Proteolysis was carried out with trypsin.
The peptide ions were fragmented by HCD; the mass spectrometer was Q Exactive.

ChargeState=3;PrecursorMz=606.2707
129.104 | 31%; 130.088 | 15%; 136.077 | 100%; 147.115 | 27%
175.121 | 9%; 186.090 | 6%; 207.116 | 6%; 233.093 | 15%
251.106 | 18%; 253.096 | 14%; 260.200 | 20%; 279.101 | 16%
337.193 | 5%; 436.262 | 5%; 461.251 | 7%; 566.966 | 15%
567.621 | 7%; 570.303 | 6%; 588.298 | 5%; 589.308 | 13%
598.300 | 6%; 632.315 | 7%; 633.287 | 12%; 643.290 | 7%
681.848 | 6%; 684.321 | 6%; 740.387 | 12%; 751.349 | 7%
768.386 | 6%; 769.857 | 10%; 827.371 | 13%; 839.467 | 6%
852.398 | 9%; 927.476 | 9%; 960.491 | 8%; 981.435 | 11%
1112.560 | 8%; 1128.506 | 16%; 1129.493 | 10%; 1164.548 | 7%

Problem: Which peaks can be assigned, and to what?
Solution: 147.115 (y1+) | 260.200 (y2+) | 751.349 (y6+) | 852.398 (y7+) | 981.435 (y8+) | 1128.506 (y9+) | 633.287 (y10++) | 769.857 (y13++) | 827.371 (y14++) | 279.101 (b2+) | 129.104 (y1-H2O+) | 130.088 (y1-NH3+) | 251.106 (a2+) | 136.077 (imm Y)

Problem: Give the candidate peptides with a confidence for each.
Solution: YDATTHFETTC(cam)DDIK
Conf.: 0.99
Other contenders: none

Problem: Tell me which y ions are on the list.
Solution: y1, y2, y6, y7, y8, y9, y10, y13 and y14.